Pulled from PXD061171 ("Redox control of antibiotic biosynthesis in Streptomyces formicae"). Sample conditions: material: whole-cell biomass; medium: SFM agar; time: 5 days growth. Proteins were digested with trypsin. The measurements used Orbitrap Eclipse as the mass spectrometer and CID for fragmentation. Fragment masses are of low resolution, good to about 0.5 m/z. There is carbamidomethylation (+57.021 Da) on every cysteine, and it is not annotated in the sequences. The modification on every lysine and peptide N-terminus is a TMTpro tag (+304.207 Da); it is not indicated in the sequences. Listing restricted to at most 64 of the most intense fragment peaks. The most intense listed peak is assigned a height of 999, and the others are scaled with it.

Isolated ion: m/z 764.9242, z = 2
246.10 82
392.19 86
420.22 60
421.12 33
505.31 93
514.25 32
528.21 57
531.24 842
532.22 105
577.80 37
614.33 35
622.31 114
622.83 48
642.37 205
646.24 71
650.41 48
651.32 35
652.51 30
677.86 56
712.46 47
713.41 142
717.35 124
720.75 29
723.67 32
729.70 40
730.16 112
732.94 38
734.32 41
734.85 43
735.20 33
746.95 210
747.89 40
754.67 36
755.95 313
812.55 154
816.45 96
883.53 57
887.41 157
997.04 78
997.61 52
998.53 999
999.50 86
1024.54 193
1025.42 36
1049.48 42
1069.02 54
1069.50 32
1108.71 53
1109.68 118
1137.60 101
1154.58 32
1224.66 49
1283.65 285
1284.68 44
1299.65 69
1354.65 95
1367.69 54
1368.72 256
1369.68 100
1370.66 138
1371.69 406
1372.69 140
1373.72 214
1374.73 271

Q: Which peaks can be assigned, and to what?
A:
* 246.10 = y2
* 531.24 = y5
* 646.24 = y6
* 717.35 = y7
* 816.45 = y8
* 887.41 = y9
* 1024.54 = y10
* 1137.60 = y11
* 392.19 = b1
* 505.31 = b2
* 642.37 = b3
* 713.41 = b4
* 812.55 = b5
* 883.53 = b6
* 998.53 = b7
* 1154.58 = b9
* 1283.65 = b10
* 1354.65 = b11
* 677.86 = b11^2
* 514.25 = y5-NH3
* 614.33 = a3
* 755.95 = prec-H2O^2
* 532.22 = y5+i
* 999.50 = b7+i
* 1025.42 = y10+i
* 1284.68 = b10+i

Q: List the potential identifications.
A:
* SLHAVADGVEAR: 99%

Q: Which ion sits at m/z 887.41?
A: Peak m/z 887.41 -> y9: the last 9 residues (AVADGVEAR), charge 1+.